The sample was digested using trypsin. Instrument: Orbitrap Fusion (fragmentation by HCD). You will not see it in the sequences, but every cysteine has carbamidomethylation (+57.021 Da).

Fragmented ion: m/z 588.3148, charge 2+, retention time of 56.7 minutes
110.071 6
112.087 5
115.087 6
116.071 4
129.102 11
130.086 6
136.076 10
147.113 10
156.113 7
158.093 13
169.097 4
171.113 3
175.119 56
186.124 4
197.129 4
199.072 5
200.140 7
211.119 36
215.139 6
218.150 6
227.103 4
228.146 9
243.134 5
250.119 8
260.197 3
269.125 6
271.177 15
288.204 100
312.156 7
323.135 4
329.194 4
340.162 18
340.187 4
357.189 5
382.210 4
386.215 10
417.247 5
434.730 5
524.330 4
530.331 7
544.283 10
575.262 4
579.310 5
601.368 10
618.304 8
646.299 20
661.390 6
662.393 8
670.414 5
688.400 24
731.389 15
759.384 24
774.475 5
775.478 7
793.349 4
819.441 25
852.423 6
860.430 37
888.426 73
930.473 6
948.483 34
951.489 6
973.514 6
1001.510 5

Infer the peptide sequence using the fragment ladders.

Precursor: m/z 588.3148; charge: 2+; neutral mass: 1174.615 Da.

Series: y; read from: C-terminus; start: water plus a proton (19.018):
y1 175.119: +156.101 = R
y2 288.204: +113.085 = L/I
y3 417.247: +129.043 = E
y4 530.331: +113.084 = L/I
y5 601.368: +71.037 = A
y6 688.400: +87.032 = S
y7 819.441: +131.041 = M
y8 948.483: +129.042 = E
Step from the last y ion to MH+: 227.14 = a gap, perhaps A + R, or L/I + N, or Q + V

b ladder, starting at 1.007 for a proton, read from the N-terminus:
b2 228.146: +227.139 = a gap, perhaps A + R, or L/I + N, or Q + V
b3 357.189: +129.043 = E
b5 575.262: +218.073 = a gap, perhaps A + M(+15.99), or M + S
b6 646.299: +71.037 = A
b7 759.384: +113.085 = L/I
b8 888.426: +129.042 = E
b9 1001.510: +113.084 = L/I
Difference between MH+ less water and the last b ion: 156.10 = R

What the steps support is <gap 227.139>EMSALELR; they leave the rest open. Each L may be isoleucine.

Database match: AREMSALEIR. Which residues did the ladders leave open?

AR accounts for the 227.139 gap (calc. 227.138).
Peptide mass: 1174.613 Da (calculated).

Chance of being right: 99%
Peak annotations: 112.087 imm R-17; 158.093 y1-17; 175.119 y1; 211.119 b2-17; 215.139 int LE-28; 228.146 b2; 243.134 int LE; 271.177 y2-17; 288.204 y2; 329.194 a3; 340.162 b3-17; 357.189 b3; 417.247 y3; 530.331 y4; 544.283 y9-17^2; 575.262 b5; 579.310 precursor-18^2; 601.368 y5; 618.304 a6; 646.299 b6; 688.400 y6; 731.389 a7; 759.384 b7; 819.441 y7; 860.430 a8; 888.426 b8; 930.473 y8-18; 948.483 y8; 973.514 a9; 1001.510 b9